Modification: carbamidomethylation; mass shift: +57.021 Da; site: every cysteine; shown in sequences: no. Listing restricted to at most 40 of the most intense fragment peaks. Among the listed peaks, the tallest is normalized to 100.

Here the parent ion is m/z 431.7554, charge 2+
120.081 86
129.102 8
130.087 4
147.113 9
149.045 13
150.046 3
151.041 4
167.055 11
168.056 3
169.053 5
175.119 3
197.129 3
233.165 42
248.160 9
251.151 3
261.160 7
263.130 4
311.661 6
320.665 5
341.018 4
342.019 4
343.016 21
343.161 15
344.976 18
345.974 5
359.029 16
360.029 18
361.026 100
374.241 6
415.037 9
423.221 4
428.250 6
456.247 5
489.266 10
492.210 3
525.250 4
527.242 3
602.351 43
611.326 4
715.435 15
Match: FLLDNIK
Estimated confidence: confident, 98%
Monoisotopic mass: 861.4960 Da | Neutral mass: 861.496 Da | Stretches of unproven order: N5-I6
Peak identities:
imm F	120.08
y1-H2O	129.10
y1-NH3	130.09
y1	147.11
a2	233.17
b2	261.16
int LDN	343.16
b3	374.24
int LLDN	456.25
b4	489.27
y5	602.35
y6	715.44

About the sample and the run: Taxonomy: Dicentrarchus labrax. Serum proteins run briefly into SDS-PAGE, excised as a single band, trypsin digested; peptides separated by reverse-phase nanoLC (Vanquish Neo) and analysed label-free on an Orbitrap Exploris 480. Peptides were produced with trypsin as the protease. Instrument: Orbitrap Exploris 480.